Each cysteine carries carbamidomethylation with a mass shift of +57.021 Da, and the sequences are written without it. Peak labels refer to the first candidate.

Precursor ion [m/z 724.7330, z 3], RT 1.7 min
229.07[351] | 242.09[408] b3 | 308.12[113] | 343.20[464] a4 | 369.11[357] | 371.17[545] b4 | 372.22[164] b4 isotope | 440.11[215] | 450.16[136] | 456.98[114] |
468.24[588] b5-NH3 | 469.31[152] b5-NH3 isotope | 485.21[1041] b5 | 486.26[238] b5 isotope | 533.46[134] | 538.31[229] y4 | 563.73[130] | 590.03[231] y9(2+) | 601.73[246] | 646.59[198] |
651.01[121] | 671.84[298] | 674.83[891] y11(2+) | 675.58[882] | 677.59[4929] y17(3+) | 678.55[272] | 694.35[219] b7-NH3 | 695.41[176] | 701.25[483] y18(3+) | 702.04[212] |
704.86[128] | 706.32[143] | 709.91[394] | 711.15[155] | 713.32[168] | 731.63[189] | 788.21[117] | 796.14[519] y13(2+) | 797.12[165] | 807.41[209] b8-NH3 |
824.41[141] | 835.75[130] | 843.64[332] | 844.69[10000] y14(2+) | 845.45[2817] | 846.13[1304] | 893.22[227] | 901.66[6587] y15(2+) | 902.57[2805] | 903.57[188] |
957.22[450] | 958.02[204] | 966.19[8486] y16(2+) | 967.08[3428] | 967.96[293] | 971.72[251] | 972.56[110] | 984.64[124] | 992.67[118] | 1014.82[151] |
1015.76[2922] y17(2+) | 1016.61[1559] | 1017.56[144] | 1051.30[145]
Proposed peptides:
1. AAVENPELGLINNWLLHIR: confident
Modified residues: none; Formula: C99H158N28O27; Share of listed intensity explained: 66%; Cleavages seen: 9 of 18; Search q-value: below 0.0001; Stretches of unproven order: E7-L8, G9-L10, I11-L15, L16-R19

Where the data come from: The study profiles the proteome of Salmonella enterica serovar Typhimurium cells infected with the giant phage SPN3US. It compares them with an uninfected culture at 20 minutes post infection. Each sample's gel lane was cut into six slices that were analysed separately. Digestion of the proteins employed trypsin. Mass spectrometer: LTQ Orbitrap Velos. Fragment m/z values are accurate only to about 0.5.